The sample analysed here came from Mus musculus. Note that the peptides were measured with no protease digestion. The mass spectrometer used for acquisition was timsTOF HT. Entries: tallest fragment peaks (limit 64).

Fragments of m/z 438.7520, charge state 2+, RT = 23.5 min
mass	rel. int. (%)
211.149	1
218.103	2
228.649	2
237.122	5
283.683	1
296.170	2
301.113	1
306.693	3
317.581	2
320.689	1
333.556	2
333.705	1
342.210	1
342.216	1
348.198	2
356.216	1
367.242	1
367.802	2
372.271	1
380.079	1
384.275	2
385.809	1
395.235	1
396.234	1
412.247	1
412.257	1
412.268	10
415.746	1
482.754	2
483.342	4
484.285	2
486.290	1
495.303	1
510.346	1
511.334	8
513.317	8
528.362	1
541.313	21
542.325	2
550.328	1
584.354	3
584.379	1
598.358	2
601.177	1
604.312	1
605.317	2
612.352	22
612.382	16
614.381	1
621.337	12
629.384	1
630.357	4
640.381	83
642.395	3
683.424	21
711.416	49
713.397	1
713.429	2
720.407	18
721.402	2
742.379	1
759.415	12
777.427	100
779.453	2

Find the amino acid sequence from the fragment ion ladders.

Precursor (2+) at m/z 438.7520: neutral mass 875.489 Da.

The y series is read from the C-terminus and starts from water plus a proton (19.018):
y2 237.122: +218.104 = possibly A + F (order not shown)
y? 621.337: +384.215 = an unassigned stretch
y? 720.407: +99.070 = V
y? 777.427: +57.020 = G
Remaining mass between the last y ion and MH+: 99.07 = V

b fragments, read from the N-terminus, starting with one proton (1.007):
b? 412.268: +411.261 = an unassigned stretch
b? 511.334: +99.066 = V
b? 640.381: +129.047 = E
b? 711.416: +71.035 = A
From the final b ion to the whole peptide (MH+ minus water): 147.07 = F

Across the two ladders, b 412.268 to the complement of y 621.337: 156.10 = R

Assigned peptide VGVRVEAF, theoretical mass 875.487 Da.

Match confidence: near certain
Fragment assignments: 777.427: y7; 640.381: b6; 711.416: b7; 683.424: a7; 720.407: y6; 612.382: a6; 759.415: y7-H2O; 621.337: y5; 412.268: b4; 511.334: b5; 237.122: y2; 483.342: a5; 484.285: internal-VRVE; 384.275: a4; 320.689: b6²⁺; 356.216: b7²⁺; 395.235: b4-NH3; 604.312: y5-NH3